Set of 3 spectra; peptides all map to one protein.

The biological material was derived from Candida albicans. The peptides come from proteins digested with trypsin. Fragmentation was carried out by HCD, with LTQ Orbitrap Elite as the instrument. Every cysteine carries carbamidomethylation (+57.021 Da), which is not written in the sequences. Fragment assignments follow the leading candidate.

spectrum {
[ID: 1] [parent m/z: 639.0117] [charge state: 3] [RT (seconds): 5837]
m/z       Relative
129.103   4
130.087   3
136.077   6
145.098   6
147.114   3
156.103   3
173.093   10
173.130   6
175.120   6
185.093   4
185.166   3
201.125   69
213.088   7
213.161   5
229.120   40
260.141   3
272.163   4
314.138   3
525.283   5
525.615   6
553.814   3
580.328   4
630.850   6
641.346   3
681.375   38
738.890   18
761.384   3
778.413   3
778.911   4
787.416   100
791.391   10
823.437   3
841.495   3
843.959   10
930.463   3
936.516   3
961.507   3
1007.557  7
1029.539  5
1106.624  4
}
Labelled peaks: 175.120 y1, 791.391 y7, 580.328 y10++, 630.850 y11++, 681.375 y12++, 738.890 y13++, 787.416 y14++, 525.283 y14+++, 843.959 y15++, 229.120 b2, 930.463 y8-NH3, 1029.539 y9-NH3, 778.413 y14-H2O++, 1106.624 b10-H2O, 553.814 b10-H2O++, 201.125 a2, 185.093 internal PD-CO, 185.166 internal IV-CO, 213.088 internal PD, 213.161 internal IV, 314.138 internal PDT, 136.077 imm Y, 525.615 y14+++ isotope, 778.911 y14-H2O++ isotope
Call: DIIPDTTIVRPAPMYGR
Conf.: confident

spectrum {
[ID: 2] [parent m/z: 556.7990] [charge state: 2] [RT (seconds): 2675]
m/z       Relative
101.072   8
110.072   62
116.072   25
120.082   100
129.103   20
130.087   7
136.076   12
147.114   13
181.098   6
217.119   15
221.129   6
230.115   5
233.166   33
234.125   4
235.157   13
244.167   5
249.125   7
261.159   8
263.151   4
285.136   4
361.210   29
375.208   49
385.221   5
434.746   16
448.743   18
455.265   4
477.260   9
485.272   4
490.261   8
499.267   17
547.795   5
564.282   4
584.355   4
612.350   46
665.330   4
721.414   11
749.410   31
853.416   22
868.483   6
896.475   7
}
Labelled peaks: 116.072 y1, 217.119 y2, 385.221 b3, 612.350 b5, 749.410 b6, 375.208 b6++, 896.475 b7, 448.743 b7++, 499.267 b8++, 490.261 b8-H2O++, 584.355 a5, 721.414 a6, 868.483 a7, 547.795 parent-H2O++, 221.129 internal FT-CO, 249.125 internal FT, 285.136 internal HF, 101.072 imm Q, 110.072 imm H, 120.082 imm F
Call: LRDVQHFTP
Conf.: confident

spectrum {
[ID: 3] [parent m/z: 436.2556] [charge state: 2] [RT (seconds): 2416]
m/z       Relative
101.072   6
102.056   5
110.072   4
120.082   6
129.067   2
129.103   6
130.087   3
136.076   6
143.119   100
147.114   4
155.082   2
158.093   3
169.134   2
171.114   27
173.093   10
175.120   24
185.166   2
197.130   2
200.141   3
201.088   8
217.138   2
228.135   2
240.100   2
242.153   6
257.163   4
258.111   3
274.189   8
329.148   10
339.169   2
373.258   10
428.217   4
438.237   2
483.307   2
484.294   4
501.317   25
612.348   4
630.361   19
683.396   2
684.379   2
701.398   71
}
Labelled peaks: 175.120 y1, 274.189 y2, 373.258 y3, 501.317 y4, 630.361 y5, 701.398 y6, 171.114 b2, 242.153 b3, 158.093 y1-NH3, 257.163 y2-NH3, 483.307 y4-H2O, 484.294 y4-NH3, 612.348 y5-H2O, 143.119 a2, 173.093 internal AE-CO, 200.141 internal QV-CO, 201.088 internal AE, 228.135 internal QV, 240.100 internal EQ-H2O, 258.111 internal EQ, 329.148 internal AEQ, 428.217 internal AEQV, 101.072 imm Q, 102.056 imm E
Call: GIAEQVVR
Conf.: confident

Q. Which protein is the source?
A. NAD-dependent epimerase/dehydratase domain-containing protein (CAALFM_C301610WA, A0A1D8PJA6).

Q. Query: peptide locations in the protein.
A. GIAEQVVR (183-190), DIIPDTTIVRPAPMYGR (191-207), LRDVQHFTP (378-386).

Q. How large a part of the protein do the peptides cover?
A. 9% of the sequence (34 out of 386 residues).